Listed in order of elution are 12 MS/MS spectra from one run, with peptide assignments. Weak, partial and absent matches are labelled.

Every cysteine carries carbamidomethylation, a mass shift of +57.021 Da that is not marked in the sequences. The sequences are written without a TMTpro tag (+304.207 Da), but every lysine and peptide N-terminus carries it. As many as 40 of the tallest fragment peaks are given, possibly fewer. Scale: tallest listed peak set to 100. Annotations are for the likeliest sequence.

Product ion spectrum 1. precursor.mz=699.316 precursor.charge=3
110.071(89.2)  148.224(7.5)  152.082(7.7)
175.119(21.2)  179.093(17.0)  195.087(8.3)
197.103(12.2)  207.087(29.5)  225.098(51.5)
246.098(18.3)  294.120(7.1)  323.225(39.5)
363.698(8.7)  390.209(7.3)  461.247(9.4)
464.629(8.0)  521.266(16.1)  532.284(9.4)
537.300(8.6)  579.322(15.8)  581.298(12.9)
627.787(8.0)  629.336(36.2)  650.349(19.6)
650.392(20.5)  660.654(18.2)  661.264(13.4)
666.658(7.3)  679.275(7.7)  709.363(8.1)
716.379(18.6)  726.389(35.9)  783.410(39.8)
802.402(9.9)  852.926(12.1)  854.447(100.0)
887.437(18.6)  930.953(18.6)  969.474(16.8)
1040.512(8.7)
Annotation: 175.119 = y1, 390.209 = y4, 461.247 = y5, 532.284 = y6, 629.336 = y7, 726.389 = y8, 363.698 = y8++, 783.410 = y9, 854.447 = y10, 969.474 = y11, 1040.512 = y12, 709.363 = y8-NH3, 666.658 = precursor-H3PO4+++, 110.071 = Imm-H
Peptide call: HS[+79.9663]STGDSADAGPPAAGSAR 0.35; else HSS[+79.9663]TGDSADAGPPAAGSAR 0.30; else HSSTGDS[+79.9663]ADAGPPAAGSAR 0.15; else HSST[+79.9663]GDSADAGPPAAGSAR 0.15
Positional isomers that this scan does not fully resolve.

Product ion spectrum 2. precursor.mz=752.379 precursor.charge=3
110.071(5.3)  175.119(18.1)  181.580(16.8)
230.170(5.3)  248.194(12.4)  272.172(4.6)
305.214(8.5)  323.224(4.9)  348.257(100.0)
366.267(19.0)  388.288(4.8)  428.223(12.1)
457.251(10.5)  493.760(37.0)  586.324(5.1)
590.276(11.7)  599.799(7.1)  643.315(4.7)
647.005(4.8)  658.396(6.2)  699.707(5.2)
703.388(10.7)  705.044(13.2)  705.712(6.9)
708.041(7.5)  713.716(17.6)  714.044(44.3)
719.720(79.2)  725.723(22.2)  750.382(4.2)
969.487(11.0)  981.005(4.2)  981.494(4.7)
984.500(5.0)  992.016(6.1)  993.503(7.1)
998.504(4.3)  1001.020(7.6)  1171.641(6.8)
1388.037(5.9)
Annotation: 175.119 = y1, 457.251 = y4, 493.760 = y9++, 599.799 = y11++, 643.315 = y12++, 750.382 = y14++, 969.487 = y9-NH3, 658.396 = b3-H3PO4, 1171.641 = b8-H3PO4, 586.324 = b8-H3PO4++, 992.016 = b16-H3PO4++, 719.720 = precursor-H3PO4+++, 305.214 = tag ion
Peptide call: RQS[+79.9663]LTSPDSQSARPANR 0.65; else RQSLT[+79.9663]SPDSQSARPANR 0.15; else RQSLTS[+79.9663]PDSQSARPANR 0.05
Positional isomers that this scan does not fully resolve.

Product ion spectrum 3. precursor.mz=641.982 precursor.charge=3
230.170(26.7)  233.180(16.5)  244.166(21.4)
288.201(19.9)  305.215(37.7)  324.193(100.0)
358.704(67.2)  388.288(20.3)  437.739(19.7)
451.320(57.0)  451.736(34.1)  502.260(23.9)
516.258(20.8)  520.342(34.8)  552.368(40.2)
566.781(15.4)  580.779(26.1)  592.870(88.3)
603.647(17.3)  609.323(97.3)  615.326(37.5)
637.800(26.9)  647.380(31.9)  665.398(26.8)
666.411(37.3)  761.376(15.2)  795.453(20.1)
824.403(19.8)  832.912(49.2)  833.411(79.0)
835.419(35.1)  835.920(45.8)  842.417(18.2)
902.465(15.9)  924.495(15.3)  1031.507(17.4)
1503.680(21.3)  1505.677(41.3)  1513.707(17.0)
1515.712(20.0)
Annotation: 451.320 = y1, 552.368 = y2, 666.411 = y3, 795.453 = y4, 924.495 = y5, 647.380 = b3, 324.193 = b3++, 358.704 = b4-H3PO4++, 902.465 = b6-H3PO4, 451.736 = b6-H3PO4++, 1031.507 = b7-H3PO4, 516.258 = b7-H3PO4++, 580.779 = b8-H3PO4++, 637.800 = b9-H3PO4++, 609.323 = precursor-H3PO4+++, 305.215 = tag ion
Peptide call: RADS[+79.9663]GEEENTK 0.99

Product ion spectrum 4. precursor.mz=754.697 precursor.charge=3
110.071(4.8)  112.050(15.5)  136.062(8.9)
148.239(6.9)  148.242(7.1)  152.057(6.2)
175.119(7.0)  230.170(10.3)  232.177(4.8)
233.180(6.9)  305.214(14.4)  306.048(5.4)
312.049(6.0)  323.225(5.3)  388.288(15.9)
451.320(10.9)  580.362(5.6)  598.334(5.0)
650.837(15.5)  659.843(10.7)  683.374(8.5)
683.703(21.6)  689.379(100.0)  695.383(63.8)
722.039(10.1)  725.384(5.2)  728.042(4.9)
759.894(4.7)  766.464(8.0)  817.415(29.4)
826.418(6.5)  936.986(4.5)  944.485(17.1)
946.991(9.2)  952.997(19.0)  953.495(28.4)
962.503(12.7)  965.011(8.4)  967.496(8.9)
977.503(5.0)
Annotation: 451.320 = y1, 580.362 = y2, 766.464 = y4, 598.334 = y8++, 725.384 = y11-H3PO4++, 722.039 = precursor-H3PO4+++, 305.214 = tag ion
Peptide call: SRS[+79.9663]GS[+79.9663]QGRTDSVEK 0.20; else S[+79.9663]RSGS[+79.9663]QGRTDSVEK 0.20; else S[+79.9663]RS[+79.9663]GSQGRTDSVEK 0.10; else SRS[+79.9663]GSQGRTDS[+79.9663]VEK 0.10
Positional isomers that this scan does not fully resolve.

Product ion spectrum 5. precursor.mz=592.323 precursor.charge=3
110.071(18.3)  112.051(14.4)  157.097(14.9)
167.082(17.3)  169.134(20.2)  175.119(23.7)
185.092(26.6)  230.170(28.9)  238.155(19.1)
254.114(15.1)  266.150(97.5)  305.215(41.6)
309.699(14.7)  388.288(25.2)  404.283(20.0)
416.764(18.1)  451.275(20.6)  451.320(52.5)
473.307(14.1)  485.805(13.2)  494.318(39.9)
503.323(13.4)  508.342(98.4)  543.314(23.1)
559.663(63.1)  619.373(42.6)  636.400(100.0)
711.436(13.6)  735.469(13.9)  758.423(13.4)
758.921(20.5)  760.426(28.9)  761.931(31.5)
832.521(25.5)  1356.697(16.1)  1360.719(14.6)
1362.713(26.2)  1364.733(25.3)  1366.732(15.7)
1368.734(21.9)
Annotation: 451.320 = y1, 711.436 = y3, 404.283 = b1, 559.663 = precursor-H3PO4+++, 110.071 = Imm-H, 305.215 = tag ion
Peptide call: VHT[+79.9663]GERPYK 0.90

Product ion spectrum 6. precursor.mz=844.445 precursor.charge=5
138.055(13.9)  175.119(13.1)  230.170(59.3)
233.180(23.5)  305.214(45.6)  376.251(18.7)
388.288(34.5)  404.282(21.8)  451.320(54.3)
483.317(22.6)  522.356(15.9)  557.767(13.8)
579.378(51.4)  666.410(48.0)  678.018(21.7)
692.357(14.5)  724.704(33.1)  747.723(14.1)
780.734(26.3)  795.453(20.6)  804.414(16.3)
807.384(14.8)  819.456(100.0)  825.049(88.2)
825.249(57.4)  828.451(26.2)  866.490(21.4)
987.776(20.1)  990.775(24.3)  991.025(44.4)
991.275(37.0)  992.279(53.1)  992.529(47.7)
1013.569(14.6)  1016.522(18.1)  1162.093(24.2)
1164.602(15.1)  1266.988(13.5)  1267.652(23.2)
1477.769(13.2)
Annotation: 451.320 = y1, 522.356 = y2, 579.378 = y3, 1267.652 = y9, 404.282 = b1, 483.317 = b3++, 828.451 = b15+++, 1013.569 = y8-H3PO4, 305.214 = tag ion
Peptide call: VEKPGGQDKGSQEDDPAATQRPPS[+79.9663]NGGAK 0.50; else VEKPGGQDKGSQEDDPAAT[+79.9663]QRPPSNGGAK 0.20; else VEKPGGQDKGS[+79.9663]QEDDPAATQRPPSNGGAK 0.20
Positional isomers that this scan does not fully resolve.

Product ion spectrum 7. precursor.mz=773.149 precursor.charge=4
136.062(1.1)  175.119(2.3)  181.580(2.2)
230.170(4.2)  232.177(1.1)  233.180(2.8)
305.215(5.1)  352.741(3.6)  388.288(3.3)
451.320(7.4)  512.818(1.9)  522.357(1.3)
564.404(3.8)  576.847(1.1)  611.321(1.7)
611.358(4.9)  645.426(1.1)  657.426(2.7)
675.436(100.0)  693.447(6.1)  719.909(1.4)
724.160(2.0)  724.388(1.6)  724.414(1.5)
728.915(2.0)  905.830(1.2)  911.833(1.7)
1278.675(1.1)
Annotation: 175.119 = y1, 352.741 = y3++, 512.818 = b4++, 576.847 = b5++, 611.358 = b6-H3PO4++, 305.215 = tag ion
Peptide call: SKAEQS[+79.9663]PVSSDVEVSS[+79.9663]PKR 0.50; else SKAEQS[+79.9663]PVSSDVEVS[+79.9663]SPKR 0.10; else SKAEQS[+79.9663]PVSS[+79.9663]DVEVSSPKR 0.10; else SKAEQS[+79.9663]PVS[+79.9663]SDVEVSSPKR 0.10
Positional isomers that this scan does not fully resolve.

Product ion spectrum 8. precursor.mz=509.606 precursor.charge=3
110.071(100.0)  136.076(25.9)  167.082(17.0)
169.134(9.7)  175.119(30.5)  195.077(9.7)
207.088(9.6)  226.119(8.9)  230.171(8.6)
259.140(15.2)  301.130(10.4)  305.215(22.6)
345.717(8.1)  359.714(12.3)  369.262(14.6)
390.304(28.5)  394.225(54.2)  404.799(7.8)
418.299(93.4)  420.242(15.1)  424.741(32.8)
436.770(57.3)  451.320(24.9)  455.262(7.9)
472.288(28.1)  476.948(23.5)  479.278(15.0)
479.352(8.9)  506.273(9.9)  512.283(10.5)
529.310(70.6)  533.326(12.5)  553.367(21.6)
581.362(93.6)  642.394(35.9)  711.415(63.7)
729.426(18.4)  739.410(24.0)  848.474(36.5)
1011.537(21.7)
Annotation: 175.119 = y1, 472.288 = y4, 529.310 = y5, 642.394 = y6, 418.299 = b1, 581.362 = b2, 359.714 = b3++, 259.140 = y2-NH3, 455.262 = y4-NH3, 512.283 = y5-NH3, 711.415 = y7-H3PO4, 848.474 = y8-H3PO4, 424.741 = y8-H3PO4++, 1011.537 = y9-H3PO4, 506.273 = y9-H3PO4++, 394.225 = b4-H3PO4++, 479.278 = b6-H3PO4++, 390.304 = a1, 553.367 = a2, 476.948 = precursor-H3PO4+++, 301.130 = int. YH, 110.071 = Imm-H, 136.076 = Imm-Y, 305.215 = tag ion
Peptide call: LYHS[+79.9663]LGPVTR 0.99

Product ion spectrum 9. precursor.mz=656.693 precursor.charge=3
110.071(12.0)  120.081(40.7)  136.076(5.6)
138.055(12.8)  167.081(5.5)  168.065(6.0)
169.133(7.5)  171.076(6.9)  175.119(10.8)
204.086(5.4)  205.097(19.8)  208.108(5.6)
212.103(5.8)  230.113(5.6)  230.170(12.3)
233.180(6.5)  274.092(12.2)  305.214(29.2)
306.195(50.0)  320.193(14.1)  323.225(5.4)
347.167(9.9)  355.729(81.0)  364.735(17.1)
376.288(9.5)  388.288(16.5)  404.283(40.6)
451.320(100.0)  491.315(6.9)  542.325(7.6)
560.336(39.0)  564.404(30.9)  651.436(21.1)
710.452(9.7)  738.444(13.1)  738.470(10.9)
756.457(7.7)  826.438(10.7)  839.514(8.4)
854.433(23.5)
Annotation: 451.320 = y1, 564.404 = y2, 651.436 = y3, 738.470 = y4, 839.514 = y5, 404.283 = b1, 491.315 = b2, 854.433 = b5, 560.336 = b3-H3PO4, 756.457 = b5-H3PO4, 376.288 = a1, 826.438 = a5, 205.097 = int. FG, 212.103 = int. GAT-H2O, 230.113 = int. GAT, 120.081 = Imm-F, 305.214 = tag ion
Peptide call: VSS[+79.9663]PVFGATSSIK 0.99

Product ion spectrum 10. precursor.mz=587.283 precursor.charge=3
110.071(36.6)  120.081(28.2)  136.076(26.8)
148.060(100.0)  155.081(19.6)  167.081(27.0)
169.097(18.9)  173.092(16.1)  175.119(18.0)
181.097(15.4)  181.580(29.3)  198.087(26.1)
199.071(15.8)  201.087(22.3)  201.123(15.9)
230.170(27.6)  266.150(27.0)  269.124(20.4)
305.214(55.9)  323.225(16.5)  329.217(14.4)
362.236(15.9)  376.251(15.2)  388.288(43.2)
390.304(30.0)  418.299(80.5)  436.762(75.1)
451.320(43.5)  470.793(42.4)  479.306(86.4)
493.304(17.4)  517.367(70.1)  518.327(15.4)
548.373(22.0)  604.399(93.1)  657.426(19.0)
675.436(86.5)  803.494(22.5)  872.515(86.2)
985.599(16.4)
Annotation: 148.060 = y1, 418.299 = b1, 517.367 = b2, 604.399 = b3, 675.436 = b4, 803.494 = b5, 657.426 = b4-H2O, 872.515 = b6-H3PO4, 985.599 = b7-H3PO4, 390.304 = a1, 173.092 = int. AE-CO, 201.087 = int. AE, 305.214 = tag ion
Peptide call: IVSAQS[+79.9663]LAEDDVE 0.99

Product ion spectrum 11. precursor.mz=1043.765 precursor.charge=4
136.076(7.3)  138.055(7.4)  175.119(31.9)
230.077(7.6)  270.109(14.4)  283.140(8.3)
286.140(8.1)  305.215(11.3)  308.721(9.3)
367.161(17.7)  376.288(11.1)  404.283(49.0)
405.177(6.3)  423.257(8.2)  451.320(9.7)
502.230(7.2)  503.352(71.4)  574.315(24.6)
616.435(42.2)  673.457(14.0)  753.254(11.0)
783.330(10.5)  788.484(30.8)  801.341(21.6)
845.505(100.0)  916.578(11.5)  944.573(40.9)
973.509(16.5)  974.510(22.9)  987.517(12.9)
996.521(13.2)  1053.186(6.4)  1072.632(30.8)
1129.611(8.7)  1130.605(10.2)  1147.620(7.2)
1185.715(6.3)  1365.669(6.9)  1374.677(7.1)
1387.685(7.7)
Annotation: 175.119 = y1, 1147.620 = y10, 574.315 = y10++, 404.283 = b1, 503.352 = b2, 616.435 = b3, 673.457 = b4, 788.484 = b5, 845.505 = b6, 944.573 = b7, 1072.632 = b8, 1185.715 = b9, 1129.611 = y10-H2O, 1130.605 = y10-NH3, 376.288 = a1, 916.578 = a7, 230.077 = int. GDG, 270.109 = int. PGD, 286.140 = int. LGD, 367.161 = int. PPGD, 136.076 = Imm-Y, 305.215 = tag ion
Peptide call: VVLGDGVQLPPGDYSTT[+79.9663]PGGTLFSTT[+79.9663]PGGTRIIYDR 0.15; else VVLGDGVQLPPGDYS[+79.9663]TTPGGTLFSTT[+79.9663]PGGTRIIYDR 0.05; else VVLGDGVQLPPGDYSTT[+79.9663]PGGTLFS[+79.9663]TTPGGTRIIYDR 0.05; else VVLGDGVQLPPGDYSTTPGGTLFS[+79.9663]TT[+79.9663]PGGTRIIYDR 0.05
Positional isomers that this scan does not fully resolve.

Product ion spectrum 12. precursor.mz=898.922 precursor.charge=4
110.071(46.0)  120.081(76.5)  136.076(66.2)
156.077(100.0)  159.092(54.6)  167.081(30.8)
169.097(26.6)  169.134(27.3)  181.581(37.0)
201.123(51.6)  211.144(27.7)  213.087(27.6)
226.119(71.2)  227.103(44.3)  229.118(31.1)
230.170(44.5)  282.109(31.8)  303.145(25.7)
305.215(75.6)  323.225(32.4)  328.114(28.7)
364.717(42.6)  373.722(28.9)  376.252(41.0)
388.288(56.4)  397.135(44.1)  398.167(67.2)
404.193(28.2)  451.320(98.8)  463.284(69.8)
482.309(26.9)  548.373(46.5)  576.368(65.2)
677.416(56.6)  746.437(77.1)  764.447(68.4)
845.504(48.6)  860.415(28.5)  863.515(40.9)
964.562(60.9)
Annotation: 156.077 = y1, 303.145 = y2, 404.193 = y3, 860.415 = y7, 376.252 = b1, 463.284 = b2, 576.368 = b3, 677.416 = b4, 764.447 = b5, 863.515 = b6, 964.562 = b7, 746.437 = b5-H2O, 845.504 = b6-H2O, 548.373 = a3, 201.123 = int. SI, 213.087 = int. PD, 226.119 = int. PQ, 229.118 = int. VE, 328.114 = int. PDD, 398.167 = int. PQGD, 110.071 = Imm-H, 120.081 = Imm-F, 159.092 = Imm-W, 305.215 = tag ion
Peptide call: ASITSVTSFS[+79.9663]PDDVASPQGDWTVVEVETFH 0.40; else ASITSVTS[+79.9663]FSPDDVASPQGDWTVVEVETFH 0.30; else ASITSVTSFSPDDVAS[+79.9663]PQGDWTVVEVETFH 0.15
Positional isomers that this scan does not fully resolve.

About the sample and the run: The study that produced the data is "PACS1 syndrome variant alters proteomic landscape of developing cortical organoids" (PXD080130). Species of origin: Homo sapiens. The sample: material: cortical organoids. Digestion: trypsin. The mass spectrometer used was Orbitrap Fusion Lumos, with HCD as the fragmentation method.